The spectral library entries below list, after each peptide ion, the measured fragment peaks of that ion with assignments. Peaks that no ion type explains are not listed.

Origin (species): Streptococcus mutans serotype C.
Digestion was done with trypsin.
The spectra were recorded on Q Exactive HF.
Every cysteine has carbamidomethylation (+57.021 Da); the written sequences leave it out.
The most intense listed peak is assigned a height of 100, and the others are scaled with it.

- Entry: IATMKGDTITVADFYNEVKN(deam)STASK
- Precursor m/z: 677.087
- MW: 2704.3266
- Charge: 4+
m/z            rel_int (%)    annotation
============================================
201.123        55             int(TV)
205.099        32             int(TM-CO)
233.095        24             int(TM)
234.144        48             y2+
235.107        18             int(DF-CO)
244.091        15             int(NE)
263.101        15             int(DF)
286.139        18             int(VAD)
286.176        15             b3+
305.181        16             y3+
334.139        22             int(ADF)
406.228        17             y4+
493.260        65             y5+
507.767        15             b10-H2O++
539.768        13             y10++
590.268        16             y6-H2O+
608.286        100            y6+
621.303        23             y11++
694.836        38             y12++
717.352        21             b7+
736.382        54             y7+
752.347        44             y13++
779.361        12             y14-NH3++
787.867        92             y14++
800.393        40             b8-H2O+
818.405        83             b8+
835.451        45             y8+
837.402        26             y15++
887.923        16             y16++
913.467        18             b9-H2O+
931.495        26             b9+
947.466        11             y9-NH3+
964.484        43             y9+
1014.527       43             b10-H2O+
1015.518       16             b10-NH3+
1032.531       21             b10+
1061.504       17             y10-NH3+
1078.529       55             y10+
1224.565       12             y11-NH3+
1241.591       36             y11+
1574.717       11             y14+
$$$$
Probability: 99%